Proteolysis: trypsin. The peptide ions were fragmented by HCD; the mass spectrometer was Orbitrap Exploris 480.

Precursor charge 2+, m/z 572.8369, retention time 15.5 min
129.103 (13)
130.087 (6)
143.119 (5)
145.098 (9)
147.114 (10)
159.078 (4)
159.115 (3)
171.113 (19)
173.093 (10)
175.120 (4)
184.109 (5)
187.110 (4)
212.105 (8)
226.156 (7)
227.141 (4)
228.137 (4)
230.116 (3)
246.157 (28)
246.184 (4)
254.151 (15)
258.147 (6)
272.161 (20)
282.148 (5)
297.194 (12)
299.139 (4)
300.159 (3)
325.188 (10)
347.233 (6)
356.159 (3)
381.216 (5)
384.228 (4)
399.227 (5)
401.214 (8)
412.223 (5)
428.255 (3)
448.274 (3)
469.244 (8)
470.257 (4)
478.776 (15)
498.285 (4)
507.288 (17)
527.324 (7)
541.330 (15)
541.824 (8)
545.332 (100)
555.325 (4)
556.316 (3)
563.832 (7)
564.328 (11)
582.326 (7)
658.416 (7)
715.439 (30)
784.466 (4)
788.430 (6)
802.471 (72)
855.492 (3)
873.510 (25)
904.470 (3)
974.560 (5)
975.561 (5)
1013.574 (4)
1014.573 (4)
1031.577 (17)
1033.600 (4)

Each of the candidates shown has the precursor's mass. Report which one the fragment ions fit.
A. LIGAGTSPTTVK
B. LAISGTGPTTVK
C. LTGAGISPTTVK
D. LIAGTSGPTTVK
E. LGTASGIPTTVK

E, peptide LGTASGIPTTVK. Count of matched b and y ions: 6 for A, 6 for B, 9 for C, 6 for D and 13 for E.

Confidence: very high, 99%
Assignments:
- y5, 545.332
- y8, 802.471
- y7, 715.439
- y9, 873.510
- b3, 272.161
- b2, 171.113
- y11-H2O++, 507.288
- y11, 1031.577
- b3-H2O, 254.151
- y10-H2O++, 478.776
- y1-H2O, 129.103
- precursor-NH3++, 564.328
- internal-TA, 173.093
- b4-H2O, 325.188
- y1, 147.114
- internal-TA-CO, 145.098
- b6-H2O, 469.244
- internal-GTA-H2O, 212.105
- precursor-H2O++, 563.832
- y5-H2O, 527.324
- b7-H2O, 582.326
- y6, 658.416
- y3, 347.233
- y1-NH3, 130.087
- internal-SGI, 258.147
- y10 13C, 975.561
- internal-PTT-H2O, 282.148
- b5-H2O, 412.223
- internal-PTTV, 399.227
- a2, 143.119
- y10, 974.560
- y2, 246.184
- internal-GT, 159.078
- y11-H2O 13C, 1014.573
- y8-H2O, 784.466
- y11-H2O, 1013.574
- y9-H2O, 855.492
- y9-H2O++, 428.255
- y4, 448.274
- internal-PTT, 300.159
- internal-GTA, 230.116